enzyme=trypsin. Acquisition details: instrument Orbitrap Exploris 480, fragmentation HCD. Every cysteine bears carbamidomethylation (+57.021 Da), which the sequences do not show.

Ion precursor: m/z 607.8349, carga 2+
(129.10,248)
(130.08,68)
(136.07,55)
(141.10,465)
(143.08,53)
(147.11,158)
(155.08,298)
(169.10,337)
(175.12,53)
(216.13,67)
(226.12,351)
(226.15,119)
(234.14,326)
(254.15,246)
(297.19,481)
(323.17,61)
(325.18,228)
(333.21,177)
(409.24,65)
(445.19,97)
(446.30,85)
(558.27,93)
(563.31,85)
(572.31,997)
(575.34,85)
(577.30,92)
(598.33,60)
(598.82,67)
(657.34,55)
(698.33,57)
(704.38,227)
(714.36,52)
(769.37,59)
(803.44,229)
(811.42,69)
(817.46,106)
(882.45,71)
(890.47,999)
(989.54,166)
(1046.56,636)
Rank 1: APGVSVEEIVSK, 99%
PTMs: none
Elemental formula: C53H91N13O19
Calculated mass: 1213.6554 Da
Matched intensity: 88%
Cleavages seen: 11 of 11
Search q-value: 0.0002
Measured neutral mass: 1213.655 Da
Identified fragments: {"y1-H2O": 129.10, "y1-NH3": 130.08, "a2": 141.10, "y1": 147.11, "int(PG)": 155.08, "b2": 169.10, "y2-H2O": 216.13, "b3": 226.12, "y2": 234.14, "int(PGV)": 254.15, "a4": 297.19, "b4": 325.18, "y3": 333.21, "int(SVEE)": 445.19, "y4": 446.30, "y11-H2O 2+": 563.31, "y11 2+": 572.31, "y5": 575.34, "parent-H2O 2+": 598.82, "y6": 704.38, "b8": 769.37, "y7": 803.44, "b9": 882.45, "y8": 890.47, "y9": 989.54, "y10": 1046.56}